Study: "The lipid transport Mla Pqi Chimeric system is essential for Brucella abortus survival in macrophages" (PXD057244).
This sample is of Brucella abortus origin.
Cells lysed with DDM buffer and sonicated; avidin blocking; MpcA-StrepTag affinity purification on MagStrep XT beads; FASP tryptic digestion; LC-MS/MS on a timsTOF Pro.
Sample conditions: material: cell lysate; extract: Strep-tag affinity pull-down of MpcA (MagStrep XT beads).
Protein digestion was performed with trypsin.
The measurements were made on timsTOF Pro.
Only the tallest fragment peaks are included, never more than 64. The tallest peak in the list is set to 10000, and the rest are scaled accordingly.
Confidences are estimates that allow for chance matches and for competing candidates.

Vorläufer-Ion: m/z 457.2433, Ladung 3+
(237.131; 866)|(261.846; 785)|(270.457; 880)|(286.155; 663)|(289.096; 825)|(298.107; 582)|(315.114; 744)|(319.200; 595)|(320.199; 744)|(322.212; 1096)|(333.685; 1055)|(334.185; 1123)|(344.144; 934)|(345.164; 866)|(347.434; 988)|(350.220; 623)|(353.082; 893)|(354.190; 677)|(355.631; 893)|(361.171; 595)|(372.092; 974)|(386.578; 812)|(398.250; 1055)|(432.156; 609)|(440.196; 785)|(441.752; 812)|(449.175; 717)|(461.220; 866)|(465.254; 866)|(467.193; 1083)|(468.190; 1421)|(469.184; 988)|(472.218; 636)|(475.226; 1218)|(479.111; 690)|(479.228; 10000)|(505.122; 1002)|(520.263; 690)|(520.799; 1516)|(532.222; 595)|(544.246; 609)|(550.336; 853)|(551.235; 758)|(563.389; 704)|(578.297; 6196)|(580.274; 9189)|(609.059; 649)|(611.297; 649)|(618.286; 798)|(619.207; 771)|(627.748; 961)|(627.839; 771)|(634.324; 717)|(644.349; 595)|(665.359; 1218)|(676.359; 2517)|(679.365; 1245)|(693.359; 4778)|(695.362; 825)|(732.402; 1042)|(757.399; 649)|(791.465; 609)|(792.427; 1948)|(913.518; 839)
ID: DDVHLLVVC[Carbamidomethyl]TAK
Probability correct: 99%
Mods: carbamidomethylation on C9
Chemical formula: C59H100N16O19S
Calculated mass: 1368.7071 Da
Mass error: +0.7 ppm
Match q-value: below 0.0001
From protein: ATP synthase gamma chain (atpG, Q57B87)
Location: 75-86
Species: Brucella abortus
Neutral mass: 1368.708 Da
Residues whose order the peaks leave open: D2-V3, T10-K12
Marked peaks: 319.200 = y3, 350.220 = int. VHL, 449.175 = b4-H2O, 461.220 = y4-H2O, 467.193 = b4, 479.228 = y4, 520.799 = y9^2, 578.297 = y5, 580.274 = b5, 627.839 = y11^2, 665.359 = a6, 693.359 = b6, 792.427 = b7